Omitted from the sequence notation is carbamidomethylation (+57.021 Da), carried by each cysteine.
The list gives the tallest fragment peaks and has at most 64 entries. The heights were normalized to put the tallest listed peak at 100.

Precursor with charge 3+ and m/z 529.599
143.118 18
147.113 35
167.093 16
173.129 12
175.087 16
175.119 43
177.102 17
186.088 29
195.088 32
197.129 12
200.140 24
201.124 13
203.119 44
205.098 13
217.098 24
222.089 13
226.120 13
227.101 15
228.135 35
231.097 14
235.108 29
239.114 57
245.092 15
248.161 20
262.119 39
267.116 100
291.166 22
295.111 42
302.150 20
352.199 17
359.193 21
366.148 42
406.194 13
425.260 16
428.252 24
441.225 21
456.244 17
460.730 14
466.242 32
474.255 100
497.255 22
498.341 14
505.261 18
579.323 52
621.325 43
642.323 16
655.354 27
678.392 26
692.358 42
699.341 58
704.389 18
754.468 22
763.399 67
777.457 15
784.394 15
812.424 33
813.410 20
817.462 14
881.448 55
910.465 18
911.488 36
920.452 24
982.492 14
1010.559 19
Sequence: FNLTETPETEIHR, probable
Modifications: none
Chemical formula: C69H107N19O24
Intensity explained: 14%
Annotation:
- 175.119: y1
- 245.092: b2-NH3
- 262.119: b2
- 425.260: y3
- 441.225: y7++
- 655.354: y5
- 784.394: y6
- 881.448: y7
- 982.492: y8

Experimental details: The sample under study is from Rattus norvegicus. Sample details: strain: Sprague-Dawley; material: liver; treatment: disulfiram; dose: 100 mg/kg body weight; medium: standard diet; time: 12 weeks. Proteolysis: trypsin. Peptides were fragmented with HCD and the spectra were recorded on Q Exactive.